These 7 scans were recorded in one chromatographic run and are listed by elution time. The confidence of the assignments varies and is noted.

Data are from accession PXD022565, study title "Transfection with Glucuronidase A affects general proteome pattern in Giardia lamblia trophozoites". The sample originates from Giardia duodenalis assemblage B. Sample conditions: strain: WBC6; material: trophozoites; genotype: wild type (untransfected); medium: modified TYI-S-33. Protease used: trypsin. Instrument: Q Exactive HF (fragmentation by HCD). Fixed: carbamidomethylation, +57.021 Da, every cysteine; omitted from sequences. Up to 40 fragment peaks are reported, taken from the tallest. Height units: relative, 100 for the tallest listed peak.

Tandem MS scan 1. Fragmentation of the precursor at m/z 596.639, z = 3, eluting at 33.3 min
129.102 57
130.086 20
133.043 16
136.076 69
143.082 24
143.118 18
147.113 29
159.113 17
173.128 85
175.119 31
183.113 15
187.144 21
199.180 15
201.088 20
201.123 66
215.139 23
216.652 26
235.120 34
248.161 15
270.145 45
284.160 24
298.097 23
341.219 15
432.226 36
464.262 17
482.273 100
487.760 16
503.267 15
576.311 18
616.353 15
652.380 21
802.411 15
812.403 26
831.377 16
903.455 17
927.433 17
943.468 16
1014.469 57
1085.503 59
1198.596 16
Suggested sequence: ISSISTLASDCGLPHTK at M+1 (prob. 0.90)
Formula: C75H127N21O27S
Peaks accounted for:
129.102: y1-H2O
130.086: y1-NH3
133.043: imm. C(cam)
147.113: y1
173.128: a2
183.113: b2-H2O
187.144: int TL-CO
201.123: b2
215.139: int TL
235.120: int PH
248.161: y2
270.145: b3-H2O
464.262: y4-H2O
482.273: y4
652.380: y6
812.403: y7
927.433: y8
1014.469: y9
1085.503: y10
1198.596: y11

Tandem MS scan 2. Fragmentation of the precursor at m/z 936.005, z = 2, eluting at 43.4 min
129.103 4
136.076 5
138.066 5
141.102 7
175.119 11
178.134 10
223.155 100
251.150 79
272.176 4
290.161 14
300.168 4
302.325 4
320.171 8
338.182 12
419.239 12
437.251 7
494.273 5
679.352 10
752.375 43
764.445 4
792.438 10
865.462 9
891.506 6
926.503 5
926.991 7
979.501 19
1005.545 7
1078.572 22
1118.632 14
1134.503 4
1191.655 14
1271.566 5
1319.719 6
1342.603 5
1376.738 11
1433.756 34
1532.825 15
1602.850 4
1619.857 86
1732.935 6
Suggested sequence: HISVGGQIVNIPSYMVR at M+1 (prob. 0.99)
Formula: C83H136N24O23S; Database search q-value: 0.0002
Peaks accounted for:
136.076: imm. Y
175.119: y1
223.155: a2
251.150: b2
320.171: b3-H2O
338.182: b3
419.239: b4-H2O
437.251: b4
494.273: b5
679.352: b7
752.375: y6
764.445: a8
792.438: b8
865.462: y7
891.506: b9
926.503: parent-H2O++
926.991: parent-NH3++
979.501: y8
1005.545: b10
1078.572: y9
1118.632: b11
1191.655: y10
1319.719: y11
1376.738: y12
1433.756: y13
1532.825: y14
1619.857: y15
1732.935: y16

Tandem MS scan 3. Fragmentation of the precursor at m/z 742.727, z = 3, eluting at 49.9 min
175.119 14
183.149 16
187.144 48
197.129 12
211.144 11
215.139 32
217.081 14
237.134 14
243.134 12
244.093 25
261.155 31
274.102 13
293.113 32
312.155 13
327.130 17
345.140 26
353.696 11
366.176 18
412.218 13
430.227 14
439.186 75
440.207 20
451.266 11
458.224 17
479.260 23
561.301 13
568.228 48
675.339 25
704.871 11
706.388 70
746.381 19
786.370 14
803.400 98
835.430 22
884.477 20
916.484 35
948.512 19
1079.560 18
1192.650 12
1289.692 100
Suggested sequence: AGDTLIEVHPLMLEPYVTAR at M+1 (prob. 0.99)
Formula: C100H161N25O30S; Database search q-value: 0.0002
Peaks accounted for:
175.119: y1
244.093: b3
274.102: int GDT
327.130: b4-H2O
345.140: b4
353.696: y6++
366.176: int EVH
430.227: a5
458.224: b5
479.260: int IEVH
704.871: y12-H2O++
706.388: y6
835.430: y7
884.477: y15++
948.512: y8
1079.560: y9
1192.650: y10
1289.692: y11

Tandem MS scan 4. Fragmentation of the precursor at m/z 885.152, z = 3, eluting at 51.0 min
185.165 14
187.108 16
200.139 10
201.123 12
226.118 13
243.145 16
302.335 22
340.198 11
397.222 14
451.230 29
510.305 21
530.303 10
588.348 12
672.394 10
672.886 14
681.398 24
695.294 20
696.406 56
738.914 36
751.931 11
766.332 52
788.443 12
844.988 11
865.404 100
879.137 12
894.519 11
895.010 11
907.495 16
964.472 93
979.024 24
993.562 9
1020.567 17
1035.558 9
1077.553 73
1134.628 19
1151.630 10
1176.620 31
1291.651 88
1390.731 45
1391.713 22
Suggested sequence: SVGPNKLPNLNKVDVLVVAEDFER at M+1 (prob. 0.99)
Formula: C118H194N32O37; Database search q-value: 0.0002
Peaks accounted for:
187.108: b2
226.118: y3++
243.145: int NK
340.198: b7-NH3++
397.222: int GPNK
451.230: y3
672.394: b13-H2O++
672.886: b13-NH3++
681.398: b13++
695.294: y5
696.406: b7
738.914: b14++
766.332: y6
788.443: b15++
844.988: b16++
865.404: y7
879.137: parent-NH3+++
894.519: b17++
907.495: b9
964.472: y8
979.024: y17++
1020.567: b10
1035.558: y18++
1077.553: y9
1134.628: b11
1176.620: y10
1291.651: y11
1390.731: y12

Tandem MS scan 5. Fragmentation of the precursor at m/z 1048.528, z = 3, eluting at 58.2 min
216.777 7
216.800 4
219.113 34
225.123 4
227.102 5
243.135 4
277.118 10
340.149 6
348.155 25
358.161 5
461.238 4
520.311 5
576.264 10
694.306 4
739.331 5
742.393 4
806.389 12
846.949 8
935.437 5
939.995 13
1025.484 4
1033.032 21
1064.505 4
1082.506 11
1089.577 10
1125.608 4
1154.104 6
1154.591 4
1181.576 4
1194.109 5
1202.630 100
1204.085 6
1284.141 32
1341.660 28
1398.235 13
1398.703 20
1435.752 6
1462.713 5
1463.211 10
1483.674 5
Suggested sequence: AFELDYPEIWWTRPTNYSLTNGIVTR at M+1 (prob. 0.90)
Formula: C146H212N36O42; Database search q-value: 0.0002
Peaks accounted for:
219.113: b2
225.123: int EL-H2O
227.102: int PE
243.135: int EL
277.118: int FE
340.149: int ELD-H2O
348.155: b3
358.161: int ELD
461.238: b4
576.264: b5
739.331: b6
846.949: y15++
939.995: y16++
1033.032: y17++
1089.577: y18++
1154.104: y19++
1194.109: y20-NH3++
1202.630: y20++
1284.141: y21++
1341.660: y22++
1398.235: y23++
1435.752: y13
1462.713: y24++
1463.211: y24++ 13C

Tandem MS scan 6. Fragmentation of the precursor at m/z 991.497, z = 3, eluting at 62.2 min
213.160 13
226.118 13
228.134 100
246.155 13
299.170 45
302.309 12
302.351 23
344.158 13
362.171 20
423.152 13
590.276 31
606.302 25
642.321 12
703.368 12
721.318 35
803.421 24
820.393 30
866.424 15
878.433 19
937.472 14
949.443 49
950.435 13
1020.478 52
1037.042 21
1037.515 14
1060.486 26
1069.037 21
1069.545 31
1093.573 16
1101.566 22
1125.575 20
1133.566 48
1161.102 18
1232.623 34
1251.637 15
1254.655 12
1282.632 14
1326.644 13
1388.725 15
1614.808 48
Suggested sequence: (carb)-ALAPTYVELGDNAPEGVVIAEVDCTVAR (prob. 0.35)
Peaks accounted for:
213.160: int VI
228.134: b2
246.155: y2
299.170: b3
344.158: int PTY-H2O
362.171: int PTY
590.276: int PTYVE
606.302: y5
642.321: b6-H2O
703.368: int PTYVEL
721.318: y6
820.393: y7
949.443: y8
1020.478: y9
1133.566: y10
1232.623: y11
1388.725: y13
1614.808: y15

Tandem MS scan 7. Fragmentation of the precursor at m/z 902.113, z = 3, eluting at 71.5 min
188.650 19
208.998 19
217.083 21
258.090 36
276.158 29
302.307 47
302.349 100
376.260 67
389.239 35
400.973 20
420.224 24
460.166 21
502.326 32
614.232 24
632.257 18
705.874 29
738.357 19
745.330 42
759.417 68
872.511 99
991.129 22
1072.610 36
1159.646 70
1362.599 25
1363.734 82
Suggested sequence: DTDGATALMSAASM(ox)GFSSLIQELLEK at M+2 (prob. 0.55); or DTDGATALM(ox)SAASMGFSSLIQELLEK at M+2 (prob. 0.35)
The peaks do not settle the modification site.
Peaks accounted for, assuming the first:
217.083: b2
276.158: y2
389.239: y3
460.166: b5
502.326: y4
614.232: b7-H2O
632.257: b7
745.330: b8
759.417: y6
872.511: y7
1072.610: y9
1159.646: y10
1363.734: y12